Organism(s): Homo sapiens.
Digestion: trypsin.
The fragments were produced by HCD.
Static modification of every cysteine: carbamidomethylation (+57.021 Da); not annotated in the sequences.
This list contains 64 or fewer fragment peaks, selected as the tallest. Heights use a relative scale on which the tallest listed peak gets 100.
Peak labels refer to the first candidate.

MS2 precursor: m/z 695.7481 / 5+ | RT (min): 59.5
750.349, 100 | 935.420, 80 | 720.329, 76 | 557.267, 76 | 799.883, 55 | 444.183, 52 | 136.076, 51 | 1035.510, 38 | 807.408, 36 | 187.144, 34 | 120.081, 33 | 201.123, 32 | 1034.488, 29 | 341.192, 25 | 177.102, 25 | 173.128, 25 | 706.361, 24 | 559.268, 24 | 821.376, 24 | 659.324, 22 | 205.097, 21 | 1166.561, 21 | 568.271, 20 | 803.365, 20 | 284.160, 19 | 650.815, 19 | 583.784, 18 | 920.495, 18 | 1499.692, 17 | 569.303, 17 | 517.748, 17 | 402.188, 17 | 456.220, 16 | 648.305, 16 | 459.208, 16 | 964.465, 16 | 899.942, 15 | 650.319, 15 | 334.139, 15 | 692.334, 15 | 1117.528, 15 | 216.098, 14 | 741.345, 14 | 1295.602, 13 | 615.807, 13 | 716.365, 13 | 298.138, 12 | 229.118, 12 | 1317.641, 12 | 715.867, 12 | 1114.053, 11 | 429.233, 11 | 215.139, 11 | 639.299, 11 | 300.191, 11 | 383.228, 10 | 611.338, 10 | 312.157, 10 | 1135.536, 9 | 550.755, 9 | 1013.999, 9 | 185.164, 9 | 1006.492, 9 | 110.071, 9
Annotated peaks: y(3) at 341.192, y(4) at 456.220, y(5) at 569.303, y(6) at 706.361, y(7) at 807.408, y(8) at 920.495, y(9) at 1035.510, y(10) at 1166.561, y(10)²⁺ at 583.784, y(11) at 1295.602, y(11)²⁺ at 648.305, y(13) at 1499.692, y(13)²⁺ at 750.349, y(14)²⁺ at 799.883, y(16)²⁺ at 899.942, y(17)²⁺ at 964.465, y(18)²⁺ at 1013.999, y(20)²⁺ at 1114.053, b(4) at 444.183, b(5) at 557.267, b(6) at 720.329, b(7) at 821.376, b(8) at 935.420, b(9) at 1034.488, b(9)²⁺ at 517.748, b(10) at 1135.536, b(10)²⁺ at 568.271, y(11)-H2O²⁺ at 639.299, y(13)-H2O²⁺ at 741.345, b(7)-H2O at 803.365, b(7)-H2O²⁺ at 402.188, b(8)-H2O²⁺ at 459.208, b(10)-H2O at 1117.528, b(10)-H2O²⁺ at 559.268, b(11)-H2O²⁺ at 615.807, b(12)-H2O at 1317.641, b(12)-H2O²⁺ at 659.324, b(13)-H2O²⁺ at 715.867, a(6) at 692.334, a(9) at 1006.492, internal VT-CO at 173.128, internal GF-CO at 177.102, internal TI-CO at 187.144, internal VT at 201.123, internal GF at 205.097, internal TI at 215.139, internal TN at 216.098, internal DL at 229.118, internal SLV at 300.191, internal GFE at 334.139, internal SLVE at 429.233, immonium H at 110.071, immonium F at 120.081, immonium Y at 136.076, b(13)-H2O²⁺ 13C at 716.365
ID: RGDDLYTNVTISLVESLVGFEMDITHLDGHK - 0.99
Chemical formula: C152H240N40O51S; Calculated monoisotopic mass: 3473.7137 Da; Mass error: -2.8 ppm; Share of listed intensity explained: 92%; Backbone bonds with an ion: 22 of 30; Species: Homo sapiens